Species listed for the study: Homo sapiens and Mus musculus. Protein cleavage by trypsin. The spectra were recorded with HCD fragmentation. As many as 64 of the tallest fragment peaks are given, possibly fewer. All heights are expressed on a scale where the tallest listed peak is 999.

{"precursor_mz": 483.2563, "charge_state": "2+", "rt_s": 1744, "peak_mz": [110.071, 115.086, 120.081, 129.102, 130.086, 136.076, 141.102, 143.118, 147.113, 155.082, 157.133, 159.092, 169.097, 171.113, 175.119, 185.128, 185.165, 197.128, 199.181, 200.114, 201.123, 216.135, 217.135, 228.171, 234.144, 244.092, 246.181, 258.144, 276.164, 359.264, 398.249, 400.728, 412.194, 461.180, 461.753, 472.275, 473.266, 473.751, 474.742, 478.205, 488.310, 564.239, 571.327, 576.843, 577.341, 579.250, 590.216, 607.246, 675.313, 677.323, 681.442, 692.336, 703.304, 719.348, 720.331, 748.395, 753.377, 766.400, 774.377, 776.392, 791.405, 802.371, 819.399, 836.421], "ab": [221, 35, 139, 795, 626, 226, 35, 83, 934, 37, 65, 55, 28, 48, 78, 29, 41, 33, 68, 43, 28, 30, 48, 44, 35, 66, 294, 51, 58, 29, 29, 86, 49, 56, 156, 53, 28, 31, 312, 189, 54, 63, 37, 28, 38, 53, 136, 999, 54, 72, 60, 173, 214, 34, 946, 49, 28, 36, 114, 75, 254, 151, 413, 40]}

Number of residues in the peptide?
It contains 7 residues.

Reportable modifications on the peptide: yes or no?
Yes, modified as follows: carbamylation on the N-terminus.

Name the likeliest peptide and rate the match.
[Carbamyl]-RYDEIVK
Probability: 0.90

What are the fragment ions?
* 147.113 = y1+
* 246.181 = y2+
* 359.264 = y3+
* 488.310 = y4+
* 766.400 = y6+
* 200.114 = b1+
* 478.205 = b3+
* 607.246 = b4+
* 720.331 = b5+
* 819.399 = b6+
* 129.102 = y1-H2O+
* 130.086 = y1-NH3+
* 228.171 = y2-H2O+
* 461.180 = b3-NH3+
* 590.216 = b4-NH3+
* 703.304 = b5-NH3+
* 802.371 = b6-NH3+
* 579.250 = a4+
* 692.336 = a5+
* 791.405 = a6+
* 474.742 = parent-NH3++
* 136.076 = immonium Y

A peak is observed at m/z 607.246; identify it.
The ion observed at m/z 607.246 is b4+. It represents the first 4 residues (RYDE), charge 1+.